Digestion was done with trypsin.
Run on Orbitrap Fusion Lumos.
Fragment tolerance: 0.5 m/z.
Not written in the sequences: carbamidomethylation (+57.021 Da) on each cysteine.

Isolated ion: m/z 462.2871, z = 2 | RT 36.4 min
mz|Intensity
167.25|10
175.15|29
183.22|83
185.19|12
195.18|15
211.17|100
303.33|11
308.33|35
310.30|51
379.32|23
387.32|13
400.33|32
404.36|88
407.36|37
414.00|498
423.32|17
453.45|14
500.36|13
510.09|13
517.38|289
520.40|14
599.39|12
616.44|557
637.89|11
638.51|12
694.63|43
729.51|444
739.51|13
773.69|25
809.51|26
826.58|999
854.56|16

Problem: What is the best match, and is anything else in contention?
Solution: PPLVLTQR
How sure: 99%

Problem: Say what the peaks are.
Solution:
175.15	y1
195.18	b2
308.33	b3
379.32	a4
404.36	y3
407.36	b4
414.00	y7 2+
517.38	y4
520.40	b5
616.44	y5
729.51	y6
809.51	y7-NH3
826.58	y7

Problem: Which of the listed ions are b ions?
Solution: b2, b3, b4 and b5.

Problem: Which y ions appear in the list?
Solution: y1, y3, y4, y5, y6 and y7.

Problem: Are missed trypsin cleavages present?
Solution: It has none.

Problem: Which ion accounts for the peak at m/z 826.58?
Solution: The ion at m/z 826.58 is y7, corresponding to the last 7 residues (PLVLTQR), charge 1+.